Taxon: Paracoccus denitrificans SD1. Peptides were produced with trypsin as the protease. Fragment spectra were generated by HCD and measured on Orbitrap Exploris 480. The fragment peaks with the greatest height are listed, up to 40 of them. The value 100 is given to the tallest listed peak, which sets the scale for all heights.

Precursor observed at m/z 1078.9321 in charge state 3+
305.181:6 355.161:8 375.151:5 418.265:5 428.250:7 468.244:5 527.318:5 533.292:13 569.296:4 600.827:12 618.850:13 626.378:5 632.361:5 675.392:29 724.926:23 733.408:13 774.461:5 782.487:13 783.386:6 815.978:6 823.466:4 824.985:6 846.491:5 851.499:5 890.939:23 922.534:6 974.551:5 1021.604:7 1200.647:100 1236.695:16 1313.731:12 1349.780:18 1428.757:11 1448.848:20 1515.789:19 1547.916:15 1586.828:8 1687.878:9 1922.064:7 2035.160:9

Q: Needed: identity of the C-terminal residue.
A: K (lysine).

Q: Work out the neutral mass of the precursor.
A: First m/z − 1.00728, then × 3: 3233.774 Da.

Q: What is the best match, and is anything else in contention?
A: GGTLVVVRPEVELVVTASDIPEQITVDLTGK
Posterior probability: 99%

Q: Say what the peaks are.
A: y(11) = 1200.647 | b(13)^2 = 675.392 | b(14)^2 = 724.926 | b(14) = 1448.848 | y(14) = 1515.789 | b(13) = 1349.780 | b(12) = 1236.695 | b(15) = 1547.916 | b(12)^2 = 618.850 | y(5) = 533.292 | b(8) = 782.487 | y(7) = 733.408 | y(11)^2 = 600.827 | y(12) = 1313.731 | y(13) = 1428.757 | y(16) = 1687.878 | internal-PEQ = 355.161 | y(15) = 1586.828 | b(5) = 428.250 | b(19) = 1922.064 | b(16)-H2O^2 = 815.978 | y(3) = 305.181 | b(16)^2 = 824.985 | internal-IPEQ = 468.244 | internal-TASD = 375.151 | y(8) = 846.491 | b(15)^2 = 774.461 | b(17)-H2O^2 = 851.499 | y(6) = 632.361 | y(9) = 974.551 | b(6) = 527.318 | y(4) = 418.265 | internal-PEQIT = 569.296

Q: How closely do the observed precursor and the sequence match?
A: Using the theoretical m/z of 1078.9326, one obtains an error of -0.4 ppm.

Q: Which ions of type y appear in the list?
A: y3, y4, y5, y6, y7, y8, y9, y11, y12, y13, y14, y15 and y16.